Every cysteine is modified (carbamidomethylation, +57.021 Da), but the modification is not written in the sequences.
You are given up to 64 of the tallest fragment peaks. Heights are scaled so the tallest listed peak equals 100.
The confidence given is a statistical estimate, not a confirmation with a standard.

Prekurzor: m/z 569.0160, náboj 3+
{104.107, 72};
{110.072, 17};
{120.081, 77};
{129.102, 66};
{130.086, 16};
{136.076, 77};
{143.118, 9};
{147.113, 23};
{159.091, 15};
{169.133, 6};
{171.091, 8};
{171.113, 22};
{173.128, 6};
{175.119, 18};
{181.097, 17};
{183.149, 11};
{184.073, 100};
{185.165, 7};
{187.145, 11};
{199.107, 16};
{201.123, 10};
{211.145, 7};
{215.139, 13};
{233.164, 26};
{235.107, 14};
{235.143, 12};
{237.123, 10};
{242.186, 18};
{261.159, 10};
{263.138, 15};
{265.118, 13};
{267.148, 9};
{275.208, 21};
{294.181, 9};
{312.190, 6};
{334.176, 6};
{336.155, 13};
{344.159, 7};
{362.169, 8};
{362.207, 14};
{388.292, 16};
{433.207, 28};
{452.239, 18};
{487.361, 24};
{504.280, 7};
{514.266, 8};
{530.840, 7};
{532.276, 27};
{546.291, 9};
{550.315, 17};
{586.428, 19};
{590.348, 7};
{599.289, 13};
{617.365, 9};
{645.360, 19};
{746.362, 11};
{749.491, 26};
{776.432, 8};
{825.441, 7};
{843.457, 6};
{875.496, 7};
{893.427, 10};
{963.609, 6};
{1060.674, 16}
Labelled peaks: y1 +K 147.113 | y2 +K 275.208 | y3 +L 388.292 | y4 +V 487.361 | y5 +V 586.428 | y6 +Y 749.491 | y8 +TI 963.609 | y9 +P 1060.674 | y9^2+ 530.840 | b2 +LP 211.145 | b3 +T 312.190 | b5 +YA 546.291 | b6 +V 645.360 | b8 +PT 843.457 | y1-H2O 129.102 | y1-NH3 130.086 | b3-H2O 294.181 | b8-H2O 825.441 | a2 183.149 | a6 617.365 | internal-YAV 334.176 | internal-TYA 336.155 | internal-PTY-H2O 344.159 | internal-PTY 362.169 | internal-YVV 362.207 | internal-PTYA 433.207 | internal-PTYAV 532.276 | immonium Y 136.076
Assignment: LPTYAVPTIYVVLKK, 0.99
Formula: C84H137N17O20
Cleavages seen: 12 of 14
Order not shown by the fragments: L1-P2, Y4-A5

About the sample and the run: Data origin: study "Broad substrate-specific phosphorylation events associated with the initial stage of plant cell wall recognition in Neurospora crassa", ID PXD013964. Species of origin: Neurospora crassa. The protease here was trypsin. Instrument = Q Exactive.